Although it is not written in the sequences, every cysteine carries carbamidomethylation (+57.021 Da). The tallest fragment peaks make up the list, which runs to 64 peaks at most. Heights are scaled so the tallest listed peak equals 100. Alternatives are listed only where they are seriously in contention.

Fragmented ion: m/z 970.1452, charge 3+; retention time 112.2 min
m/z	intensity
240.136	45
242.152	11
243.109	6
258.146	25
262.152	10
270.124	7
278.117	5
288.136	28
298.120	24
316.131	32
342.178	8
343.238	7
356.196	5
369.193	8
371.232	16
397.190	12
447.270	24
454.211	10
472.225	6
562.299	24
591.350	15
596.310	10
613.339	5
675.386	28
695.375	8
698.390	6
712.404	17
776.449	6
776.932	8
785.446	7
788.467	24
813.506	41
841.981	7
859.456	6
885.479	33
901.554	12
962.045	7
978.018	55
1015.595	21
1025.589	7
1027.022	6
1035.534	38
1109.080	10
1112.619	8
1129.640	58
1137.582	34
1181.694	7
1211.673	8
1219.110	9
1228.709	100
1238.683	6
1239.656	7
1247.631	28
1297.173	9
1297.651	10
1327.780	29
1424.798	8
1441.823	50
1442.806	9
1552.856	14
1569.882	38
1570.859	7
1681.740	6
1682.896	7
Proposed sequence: EWVGYGFN[Deamidated]GQPNYVDRPDFPLPAIR
Confidence: 99%
Intensity explained: 37%
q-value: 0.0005
Source protein: Cytochrome c oxidase subunit 4 (780848, Q1HQ98)
Protein positions: 37-61
Observed mass: 2907.414 Da
Stretches of unproven order: E1-W2, G9-Q10, P11-Y13, V14-D15, P17-D18, F19-R25
Marked peaks: 978.02 [y17++] | 813.51 [y7] | 1035.53 [y18++] | 1137.58 [y20++] | 885.48 [y15++] | 316.13 [b2] | 1247.63 [y22++] | 288.14 [a2] | 298.12 [b2-H2O] | 591.35 [y10++] | 397.19 [b3-H2O] | 454.21 [b4-H2O] | 1109.08 [y19++] | 1219.11 [y21++] | 1297.17 [y23++] | 369.19 [int DRP] | 1181.69 [y10] | 1025.59 [y9] | 472.23 [b4] | 1027.02 [y18-NH3++] | 698.39 [y12++] | 278.12 [int GYG]

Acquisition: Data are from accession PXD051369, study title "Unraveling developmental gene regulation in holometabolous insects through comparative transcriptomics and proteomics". The sample was sourced from Bombyx mori. Experimental condition: material: whole animal; time: egg, freshly laid (white); stage: egg. For digestion, trypsin was used. The instrument was Orbitrap Exploris 480, and the fragmentation method was HCD.